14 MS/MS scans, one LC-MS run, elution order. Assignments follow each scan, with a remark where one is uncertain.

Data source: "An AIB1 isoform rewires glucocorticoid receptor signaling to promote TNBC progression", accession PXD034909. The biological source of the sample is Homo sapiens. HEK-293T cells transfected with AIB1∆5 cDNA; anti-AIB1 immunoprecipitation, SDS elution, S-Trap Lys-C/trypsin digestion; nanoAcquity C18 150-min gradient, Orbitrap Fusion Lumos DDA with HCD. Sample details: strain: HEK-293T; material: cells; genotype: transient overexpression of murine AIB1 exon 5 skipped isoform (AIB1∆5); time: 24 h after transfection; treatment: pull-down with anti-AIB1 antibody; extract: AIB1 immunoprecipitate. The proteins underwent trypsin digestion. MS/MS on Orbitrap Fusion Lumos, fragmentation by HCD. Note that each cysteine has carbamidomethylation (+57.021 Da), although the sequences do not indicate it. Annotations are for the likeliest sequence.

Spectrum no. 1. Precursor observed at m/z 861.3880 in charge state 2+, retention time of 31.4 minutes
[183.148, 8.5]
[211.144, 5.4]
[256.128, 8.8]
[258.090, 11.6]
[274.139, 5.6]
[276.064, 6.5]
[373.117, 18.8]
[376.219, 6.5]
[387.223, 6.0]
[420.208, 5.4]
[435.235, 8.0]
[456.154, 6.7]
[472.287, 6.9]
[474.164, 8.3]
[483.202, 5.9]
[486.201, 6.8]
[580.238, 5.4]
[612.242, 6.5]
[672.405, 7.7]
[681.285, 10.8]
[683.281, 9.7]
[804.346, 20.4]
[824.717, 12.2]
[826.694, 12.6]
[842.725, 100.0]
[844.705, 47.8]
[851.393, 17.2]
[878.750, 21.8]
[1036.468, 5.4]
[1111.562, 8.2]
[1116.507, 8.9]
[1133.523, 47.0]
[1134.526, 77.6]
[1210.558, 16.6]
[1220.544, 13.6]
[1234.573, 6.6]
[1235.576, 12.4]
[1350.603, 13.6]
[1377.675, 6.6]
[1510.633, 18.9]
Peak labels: y4 = 420.208, y5 = 580.238, y6 = 681.285, y8 = 851.393, y10 = 1036.468, y11 = 1133.523, y12 = 1234.573, b2 = 211.144, b4 = 486.201, a2 = 183.148, int. TPG = 256.128, int. PCD = 373.117, int. PCDT = 474.164, y11 iso1 = 1134.526, y12 iso1 = 1235.576
Assignment: LPCDTPGQGLTCSGEK selected as M+2 (confidence 99%)
Share of listed intensity explained: 39% | Backbone bonds with an ion: 8 of 15 | Protein's organism: Homo sapiens

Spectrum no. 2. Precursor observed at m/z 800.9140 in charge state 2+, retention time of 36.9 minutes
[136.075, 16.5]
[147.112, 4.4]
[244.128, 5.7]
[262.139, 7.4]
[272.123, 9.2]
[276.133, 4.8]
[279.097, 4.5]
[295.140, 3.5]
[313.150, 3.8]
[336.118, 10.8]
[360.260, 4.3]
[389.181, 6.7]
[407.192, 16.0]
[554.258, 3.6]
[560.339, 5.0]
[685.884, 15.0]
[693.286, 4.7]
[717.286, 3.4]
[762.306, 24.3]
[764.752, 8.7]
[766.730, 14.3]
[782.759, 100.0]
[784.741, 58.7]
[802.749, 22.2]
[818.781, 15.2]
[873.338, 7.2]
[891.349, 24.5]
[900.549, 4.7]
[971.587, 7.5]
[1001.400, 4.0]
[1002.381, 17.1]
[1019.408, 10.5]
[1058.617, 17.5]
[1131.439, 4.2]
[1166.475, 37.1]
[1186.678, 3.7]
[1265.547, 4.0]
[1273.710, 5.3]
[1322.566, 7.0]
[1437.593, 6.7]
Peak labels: y1 = 147.112, y3 = 360.260, y5 = 560.339, y8 = 900.549, y9 = 971.587, y10 = 1058.617, y11 = 1186.678, y12 = 1273.710, y13++ = 685.884
Assignment: DDPSQSANLLAEAK(+14.02)K (confidence 40%)

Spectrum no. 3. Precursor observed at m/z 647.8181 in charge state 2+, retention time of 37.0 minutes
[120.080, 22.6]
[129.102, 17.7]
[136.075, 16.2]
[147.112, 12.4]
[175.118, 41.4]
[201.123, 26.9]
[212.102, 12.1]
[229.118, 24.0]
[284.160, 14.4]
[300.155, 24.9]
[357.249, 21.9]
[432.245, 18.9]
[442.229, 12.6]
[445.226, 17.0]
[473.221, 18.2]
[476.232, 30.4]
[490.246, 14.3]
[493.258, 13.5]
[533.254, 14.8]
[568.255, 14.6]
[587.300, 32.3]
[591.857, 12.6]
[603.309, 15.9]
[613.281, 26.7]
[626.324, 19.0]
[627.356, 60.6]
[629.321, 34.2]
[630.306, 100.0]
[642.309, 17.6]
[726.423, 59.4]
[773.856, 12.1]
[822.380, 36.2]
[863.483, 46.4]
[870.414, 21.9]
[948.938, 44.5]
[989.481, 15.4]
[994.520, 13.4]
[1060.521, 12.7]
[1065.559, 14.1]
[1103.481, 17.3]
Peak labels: y1 = 147.112, y4 = 432.245, y6 = 603.309, y10 = 989.481, y11 = 1060.521, y1-H2O = 129.102, immonium F = 120.080
Assignment: FSASGELGNGN(+0.98)IK (confidence 40%); or FSASGELGN(+0.98)GNIK (confidence 35%)
Positional isomers that this scan does not fully resolve.

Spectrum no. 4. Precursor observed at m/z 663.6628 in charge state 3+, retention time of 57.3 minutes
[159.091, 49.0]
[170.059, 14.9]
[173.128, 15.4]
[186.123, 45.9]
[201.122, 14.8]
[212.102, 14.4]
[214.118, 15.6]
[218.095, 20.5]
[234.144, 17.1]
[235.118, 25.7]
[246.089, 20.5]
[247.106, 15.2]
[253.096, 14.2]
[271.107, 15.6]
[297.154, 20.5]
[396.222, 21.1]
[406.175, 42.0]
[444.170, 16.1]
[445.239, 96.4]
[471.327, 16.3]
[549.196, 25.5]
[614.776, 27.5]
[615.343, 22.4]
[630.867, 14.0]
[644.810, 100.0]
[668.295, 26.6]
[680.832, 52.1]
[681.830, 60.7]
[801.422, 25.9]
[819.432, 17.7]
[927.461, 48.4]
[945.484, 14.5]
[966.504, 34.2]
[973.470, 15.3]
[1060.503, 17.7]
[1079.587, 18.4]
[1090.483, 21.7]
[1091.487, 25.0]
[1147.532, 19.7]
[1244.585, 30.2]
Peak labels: y2 = 234.144, y4 = 445.239, y6 = 615.343, y7 = 801.422, y9 = 973.470, y10 = 1060.503, y11 = 1147.532, y12 = 1244.585, b2 = 214.118, b3-H2O = 297.154, b4-H2O = 396.222, a2 = 186.123, int. PSSGD = 444.170, immonium W = 159.091
Assignment: NVTVTQTPSSGDWGLPNSK selected as M+1 (confidence 99%)
Share of listed intensity explained: 37% | Backbone bonds with an ion: 9 of 18 | Protein's organism: Homo sapiens

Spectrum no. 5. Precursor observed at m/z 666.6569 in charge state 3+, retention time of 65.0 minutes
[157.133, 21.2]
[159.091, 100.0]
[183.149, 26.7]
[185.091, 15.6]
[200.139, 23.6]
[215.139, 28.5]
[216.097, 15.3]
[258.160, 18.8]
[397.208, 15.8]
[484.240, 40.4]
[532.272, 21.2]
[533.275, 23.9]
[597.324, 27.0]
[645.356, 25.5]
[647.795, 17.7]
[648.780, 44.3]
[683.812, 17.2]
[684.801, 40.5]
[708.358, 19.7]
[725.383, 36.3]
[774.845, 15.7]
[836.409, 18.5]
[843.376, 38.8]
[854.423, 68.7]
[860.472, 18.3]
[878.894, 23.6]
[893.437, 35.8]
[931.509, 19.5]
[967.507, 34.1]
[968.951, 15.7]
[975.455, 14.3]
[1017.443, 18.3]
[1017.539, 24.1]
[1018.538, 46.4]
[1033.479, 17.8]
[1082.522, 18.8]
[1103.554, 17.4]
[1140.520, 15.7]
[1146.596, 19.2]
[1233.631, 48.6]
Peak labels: y3 = 397.208, y4 = 484.240, y5 = 597.324, y6 = 725.383, y7 = 854.423, y8 = 967.507, y6-NH3 = 708.358, y7-H2O = 836.409, y11-NH3++ = 647.795, a2 = 215.139
Assignment: ELTTEIDNN(+0.98)IEQISSYK (confidence 55%); or ELTTEIDN(+0.98)NIEQISSYK (confidence 30%)
Positional isomers that this scan does not fully resolve.
Protein's organism: Homo sapiens

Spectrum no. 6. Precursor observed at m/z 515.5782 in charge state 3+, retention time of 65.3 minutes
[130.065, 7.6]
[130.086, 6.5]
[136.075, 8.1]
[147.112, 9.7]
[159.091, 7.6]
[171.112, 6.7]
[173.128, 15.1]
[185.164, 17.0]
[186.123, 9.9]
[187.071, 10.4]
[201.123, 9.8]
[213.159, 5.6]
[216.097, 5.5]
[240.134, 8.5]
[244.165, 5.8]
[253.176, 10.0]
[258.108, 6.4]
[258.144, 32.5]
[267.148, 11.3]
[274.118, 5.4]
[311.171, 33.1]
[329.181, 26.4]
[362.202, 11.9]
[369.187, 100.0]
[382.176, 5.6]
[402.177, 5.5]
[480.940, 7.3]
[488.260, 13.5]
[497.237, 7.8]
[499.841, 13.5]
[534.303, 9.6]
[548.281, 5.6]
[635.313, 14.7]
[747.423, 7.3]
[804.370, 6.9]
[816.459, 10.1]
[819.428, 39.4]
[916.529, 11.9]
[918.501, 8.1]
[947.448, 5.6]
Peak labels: y1 = 147.112, y3 = 362.202, y4 = 548.281, y5 = 635.313, b3 = 382.176, y1-NH3 = 130.086, y2-NH3 = 258.144, a2 = 267.148, immonium W = 159.091
Assignment: FFSLNDGQSWSQK selected as M+1 (confidence 90%)
Share of listed intensity explained: 19% | Backbone bonds with an ion: 5 of 12 | Protein's organism: Homo sapiens

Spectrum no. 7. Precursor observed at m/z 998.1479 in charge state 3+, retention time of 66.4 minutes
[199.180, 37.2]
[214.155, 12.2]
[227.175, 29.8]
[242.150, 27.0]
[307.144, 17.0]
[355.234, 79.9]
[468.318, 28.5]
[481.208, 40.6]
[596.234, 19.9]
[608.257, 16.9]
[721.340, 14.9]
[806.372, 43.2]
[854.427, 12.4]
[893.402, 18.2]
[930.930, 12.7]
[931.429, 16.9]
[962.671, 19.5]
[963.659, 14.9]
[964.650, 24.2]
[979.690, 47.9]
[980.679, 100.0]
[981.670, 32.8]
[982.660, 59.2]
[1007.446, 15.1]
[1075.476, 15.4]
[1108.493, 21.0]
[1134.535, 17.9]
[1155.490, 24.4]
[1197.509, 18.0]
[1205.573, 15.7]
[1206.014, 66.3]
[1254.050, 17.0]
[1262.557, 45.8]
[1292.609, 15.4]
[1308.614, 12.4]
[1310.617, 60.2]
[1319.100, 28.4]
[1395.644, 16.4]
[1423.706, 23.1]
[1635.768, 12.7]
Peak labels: y2 = 307.144, y4 = 481.208, y5 = 596.234, y7 = 806.372, y8 = 893.402, y9 = 1007.446, y10 = 1108.493, y12 = 1308.614, y13 = 1395.644, y17++ = 930.930, y20++ = 1075.476, y21++ = 1155.490, y22++ = 1206.014, y23++ = 1262.557, y24++ = 1319.100, b2 = 227.175, b3 = 355.234, b4 = 468.318, y22-NH3++ = 1197.509, y23-NH3++ = 1254.050, a2 = 199.180, int. LQ-CO = 214.155, int. LQ = 242.150, y17++ iso1 = 931.429
Assignment: LLQLLTCSSDDRGHSSLTNSPLDSSCK selected as M+1 (confidence 99%)
Share of listed intensity explained: 58% | Backbone bonds with an ion: 16 of 26 | Protein's organism: Homo sapiens

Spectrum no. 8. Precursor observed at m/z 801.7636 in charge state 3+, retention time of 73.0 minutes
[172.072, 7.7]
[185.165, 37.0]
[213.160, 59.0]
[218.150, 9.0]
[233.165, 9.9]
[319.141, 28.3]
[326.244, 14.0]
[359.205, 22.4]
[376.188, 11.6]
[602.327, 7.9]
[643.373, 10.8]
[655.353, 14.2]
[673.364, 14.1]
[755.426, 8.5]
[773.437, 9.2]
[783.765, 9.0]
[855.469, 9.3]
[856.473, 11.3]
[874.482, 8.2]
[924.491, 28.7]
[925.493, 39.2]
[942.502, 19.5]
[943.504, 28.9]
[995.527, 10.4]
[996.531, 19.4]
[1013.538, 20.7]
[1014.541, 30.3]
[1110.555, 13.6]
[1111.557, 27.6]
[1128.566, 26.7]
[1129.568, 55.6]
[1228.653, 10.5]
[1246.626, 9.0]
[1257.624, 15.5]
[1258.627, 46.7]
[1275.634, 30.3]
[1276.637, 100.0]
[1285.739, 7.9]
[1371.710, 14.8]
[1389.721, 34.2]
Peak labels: y2 = 218.150, y7 = 773.437, y12 = 1285.739, y12++ = 643.373, b2 = 172.072, b3 = 319.141, y7-H2O = 755.426
Assignment: NGFIQSLKDDPSVSK(+14.02)EILAEAK (confidence 35%)

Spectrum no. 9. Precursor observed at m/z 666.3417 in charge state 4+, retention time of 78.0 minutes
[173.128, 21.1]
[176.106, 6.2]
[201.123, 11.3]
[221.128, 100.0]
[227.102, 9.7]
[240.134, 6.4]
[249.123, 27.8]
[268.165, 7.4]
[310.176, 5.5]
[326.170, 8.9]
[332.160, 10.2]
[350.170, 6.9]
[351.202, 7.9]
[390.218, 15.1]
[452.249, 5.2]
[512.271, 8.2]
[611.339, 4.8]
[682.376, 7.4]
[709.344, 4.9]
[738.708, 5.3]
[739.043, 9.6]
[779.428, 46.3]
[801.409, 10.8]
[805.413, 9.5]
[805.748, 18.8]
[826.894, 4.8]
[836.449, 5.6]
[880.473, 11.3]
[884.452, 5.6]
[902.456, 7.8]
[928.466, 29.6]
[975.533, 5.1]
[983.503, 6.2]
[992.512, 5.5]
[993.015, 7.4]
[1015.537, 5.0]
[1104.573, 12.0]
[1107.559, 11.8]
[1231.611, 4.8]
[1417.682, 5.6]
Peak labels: y2 = 310.176, y4 = 512.271, y5 = 611.339, y6 = 682.376, y7 = 779.428, y7++ = 390.218, y8 = 880.473, y11 = 1231.611, y13 = 1417.682, y13++ = 709.344, y17++ = 928.466, y18++ = 992.512, y20++ = 1107.559, y20+++ = 738.708, y22+++ = 805.413, b2 = 249.123, b3 = 350.170, y18-H2O++ = 983.503, b3-H2O = 332.160, a2 = 221.128, int. TV-CO = 173.128, int. TV = 201.123, int. PE = 227.102, int. PAV = 268.165, int. PEV = 326.170, y20+++ iso1 = 739.043, y22+++ iso1 = 805.748, y18++ iso1 = 993.015
Assignment: TFTVTEKPEVIDASELTPAVTTYK, carrying a sodium ion in place of a proton (+21.982 Da) at an undetermined site (confidence 90%)
Protein's organism: Streptococcus sp.

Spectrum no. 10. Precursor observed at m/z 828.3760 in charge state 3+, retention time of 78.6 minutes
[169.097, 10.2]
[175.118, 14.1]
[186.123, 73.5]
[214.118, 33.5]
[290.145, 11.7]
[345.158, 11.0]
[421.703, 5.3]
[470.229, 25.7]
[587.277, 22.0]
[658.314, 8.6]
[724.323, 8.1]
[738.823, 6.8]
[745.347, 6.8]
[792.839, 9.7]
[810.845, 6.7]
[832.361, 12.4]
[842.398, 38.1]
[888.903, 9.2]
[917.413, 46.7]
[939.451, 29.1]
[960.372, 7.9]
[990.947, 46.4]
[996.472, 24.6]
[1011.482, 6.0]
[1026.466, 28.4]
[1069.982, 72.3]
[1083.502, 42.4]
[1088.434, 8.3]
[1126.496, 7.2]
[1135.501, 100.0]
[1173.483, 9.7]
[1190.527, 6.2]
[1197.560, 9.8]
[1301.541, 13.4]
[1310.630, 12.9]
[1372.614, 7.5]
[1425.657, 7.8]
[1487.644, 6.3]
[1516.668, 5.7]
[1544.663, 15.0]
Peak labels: y1 = 175.118, y2 = 290.145, y5 = 587.277, y6 = 658.314, y7 = 745.347, y8 = 842.398, y8++ = 421.703, y9 = 939.451, y9++ = 470.229, y10 = 996.472, y11 = 1083.502, y13 = 1310.630, y14 = 1425.657, y16++ = 832.361, y17++ = 888.903, y18++ = 917.413, y19++ = 990.947, y20++ = 1026.466, y21++ = 1069.982, y22++ = 1135.501, b2 = 214.118, b3 = 345.158, b11 = 1173.483, b12 = 1301.541, b14 = 1487.644, b15 = 1544.663, y22-H2O++ = 1126.496, a2 = 186.123, a15 = 1516.668, int. AP = 169.097
Assignment: NVMSAFGLTDDQVSGPPSAPAEDR plus a sodium ion in place of a proton (+21.982 Da), site not determined (confidence 90%)
Protein's organism: Homo sapiens

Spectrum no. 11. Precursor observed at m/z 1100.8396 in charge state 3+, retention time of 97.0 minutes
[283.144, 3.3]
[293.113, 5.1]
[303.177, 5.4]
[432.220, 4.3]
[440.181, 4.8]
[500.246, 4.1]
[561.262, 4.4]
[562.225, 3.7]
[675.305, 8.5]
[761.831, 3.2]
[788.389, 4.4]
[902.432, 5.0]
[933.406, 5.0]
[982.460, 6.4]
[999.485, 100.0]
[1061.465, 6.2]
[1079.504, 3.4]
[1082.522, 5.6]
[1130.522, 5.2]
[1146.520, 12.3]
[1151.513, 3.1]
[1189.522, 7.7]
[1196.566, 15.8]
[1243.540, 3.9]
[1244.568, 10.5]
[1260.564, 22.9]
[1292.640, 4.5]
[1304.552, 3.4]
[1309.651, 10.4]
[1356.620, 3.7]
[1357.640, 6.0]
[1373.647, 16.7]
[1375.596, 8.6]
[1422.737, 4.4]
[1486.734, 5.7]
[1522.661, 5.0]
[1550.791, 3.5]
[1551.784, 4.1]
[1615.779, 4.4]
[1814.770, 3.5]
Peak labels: y2 = 303.177, y3 = 432.220, y4 = 561.262, y5 = 675.305, y6 = 788.389, y7 = 902.432, y8 = 999.485, y8++ = 500.246, y9 = 1146.520, y10 = 1260.564, y11 = 1373.647, y12 = 1486.734, y13 = 1615.779, b5 = 562.225, b8 = 933.406, b9 = 1061.465, b10 = 1189.522, b11 = 1304.552, b12 = 1375.596, b13 = 1522.661, b13++ = 761.831, b15 = 1814.770, b19++ = 1151.513, y8-NH3 = 982.460, y9-CH4SO = 1082.522, y10-CH4SO = 1196.566, y10-NH3 = 1243.540, y11-CH4SO = 1309.651, y11-NH3 = 1356.620, y12-CH4SO = 1422.737, y13-CH4SO = 1551.784, parent-CH4SO+++ = 1079.504, int. YE = 293.113, int. FYE = 440.181
Assignment: ADNNFNKEQQN(+0.98)AFYEILNM(+15.99)PNLNEEQR (confidence 90%)
Share of listed intensity explained: 90% | Backbone bonds with an ion: 19 of 26 | Protein's organism: Staphylococcus aureus

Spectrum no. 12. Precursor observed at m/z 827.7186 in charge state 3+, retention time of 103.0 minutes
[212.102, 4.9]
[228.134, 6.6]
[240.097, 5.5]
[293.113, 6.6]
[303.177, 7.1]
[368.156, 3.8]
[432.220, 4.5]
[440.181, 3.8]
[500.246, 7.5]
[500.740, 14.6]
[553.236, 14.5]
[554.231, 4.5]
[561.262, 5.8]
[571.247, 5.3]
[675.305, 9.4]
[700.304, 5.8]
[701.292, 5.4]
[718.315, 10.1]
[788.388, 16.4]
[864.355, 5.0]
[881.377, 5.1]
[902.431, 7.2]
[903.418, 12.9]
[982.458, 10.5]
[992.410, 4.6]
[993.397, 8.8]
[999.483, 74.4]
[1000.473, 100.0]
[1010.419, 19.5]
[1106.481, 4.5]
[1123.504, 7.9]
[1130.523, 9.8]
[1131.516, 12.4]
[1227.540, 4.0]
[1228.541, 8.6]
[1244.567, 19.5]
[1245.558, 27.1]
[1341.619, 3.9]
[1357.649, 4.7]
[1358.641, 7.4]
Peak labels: y2 = 303.177, y3 = 432.220, y4 = 561.262, y5 = 675.305, y6 = 788.388, y7 = 902.431, y8 = 999.483, y8++ = 500.246, y9 = 1130.523, y10 = 1244.567, y11 = 1357.649, b5 = 571.247, b6 = 718.315, b7 = 881.377, b8 = 1010.419, b9 = 1123.504, y8-NH3 = 982.458, y10-NH3 = 1227.540, b2-H2O = 240.097, b3-H2O = 368.156, b5-H2O = 553.236, b6-H2O = 700.304, b6-NH3 = 701.292, b7-NH3 = 864.355, b8-H2O = 992.410, b8-NH3 = 993.397, b9-NH3 = 1106.481, int. PN = 212.102, int. LN = 228.134, int. YE = 293.113, int. FYE = 440.181, y10-NH3 iso1 = 1228.541, y11 iso1 = 1358.641
Assignment: EQQNAFYEILNMPNLNEEQR selected as M+1 (confidence 35%); or EQQNAFYEILN(+0.98)MPNLNEEQR (confidence 25%); or EQQNAFYEILNMPN(+0.98)LNEEQR (confidence 25%)
Protein's organism: Staphylococcus aureus

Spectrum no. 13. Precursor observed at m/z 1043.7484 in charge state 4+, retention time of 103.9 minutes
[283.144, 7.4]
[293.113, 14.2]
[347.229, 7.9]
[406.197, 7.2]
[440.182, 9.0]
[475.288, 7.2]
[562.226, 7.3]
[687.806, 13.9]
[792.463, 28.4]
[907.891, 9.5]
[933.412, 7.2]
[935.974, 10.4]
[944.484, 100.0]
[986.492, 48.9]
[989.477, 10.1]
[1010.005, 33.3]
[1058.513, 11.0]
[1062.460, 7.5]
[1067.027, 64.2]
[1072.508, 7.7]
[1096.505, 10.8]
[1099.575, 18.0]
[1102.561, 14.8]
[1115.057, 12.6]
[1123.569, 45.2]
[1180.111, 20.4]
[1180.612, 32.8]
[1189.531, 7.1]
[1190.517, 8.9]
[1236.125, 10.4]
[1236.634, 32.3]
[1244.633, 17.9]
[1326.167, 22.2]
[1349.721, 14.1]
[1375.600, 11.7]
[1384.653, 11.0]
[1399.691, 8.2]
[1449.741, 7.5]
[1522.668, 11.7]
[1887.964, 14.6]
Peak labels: y3 = 347.229, y4 = 475.288, y7 = 792.463, y12 = 1449.741, y16 = 1887.964, y16++ = 944.484, y17++ = 1010.005, y18++ = 1067.027, y19++ = 1123.569, y20++ = 1180.111, y21++ = 1244.633, y22++ = 1326.167, y23++ = 1399.691, b5 = 562.226, b8 = 933.412, b10 = 1189.531, b12++ = 687.806, y16-NH3++ = 935.974, y18-NH3++ = 1058.513, y19-NH3++ = 1115.057, y21-NH3++ = 1236.125, int. YE = 293.113, int. YEI = 406.197, int. FYE = 440.182, y20++ iso1 = 1180.612
Assignment: ADNNFNKEQQNAFYEILNMPNLNEEQRN(+0.98)GFIQSLK (confidence 85%)
Share of listed intensity explained: 70% | Backbone bonds with an ion: 15 of 34 | Protein's organism: Staphylococcus aureus

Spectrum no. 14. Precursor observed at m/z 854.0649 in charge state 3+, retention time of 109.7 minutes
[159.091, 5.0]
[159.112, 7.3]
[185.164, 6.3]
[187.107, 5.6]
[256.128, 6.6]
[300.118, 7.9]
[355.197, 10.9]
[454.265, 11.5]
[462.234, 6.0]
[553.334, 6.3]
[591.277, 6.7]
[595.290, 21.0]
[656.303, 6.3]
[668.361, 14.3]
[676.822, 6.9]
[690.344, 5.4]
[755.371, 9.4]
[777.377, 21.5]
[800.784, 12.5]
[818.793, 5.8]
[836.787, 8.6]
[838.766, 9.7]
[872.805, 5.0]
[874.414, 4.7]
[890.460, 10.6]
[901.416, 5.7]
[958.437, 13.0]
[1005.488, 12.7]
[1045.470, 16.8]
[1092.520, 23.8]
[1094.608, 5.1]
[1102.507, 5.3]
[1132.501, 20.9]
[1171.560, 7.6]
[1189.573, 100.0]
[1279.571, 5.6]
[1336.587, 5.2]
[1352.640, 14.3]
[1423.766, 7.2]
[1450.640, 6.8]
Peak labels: y3 = 462.234, y4 = 591.277, y5 = 690.344, y6 = 777.377, y7 = 890.460, y8 = 1005.488, y9 = 1092.520, y10 = 1189.573, y10++ = 595.290, y11 = 1352.640, y11++ = 676.822, b2 = 187.107, y10-H2O = 1171.560, b3-H2O = 256.128, b13-H2O = 1450.640, a2 = 159.112, int. PSD = 300.118, immonium W = 159.091
Assignment: SVSLT(-18.01)CM(+15.99)INGFYPSDISVEWEK (confidence 45%); or SVS(-18.01)LTCM(+15.99)INGFYPSDISVEWEK (confidence 35%)
Positional isomers that this scan does not fully resolve.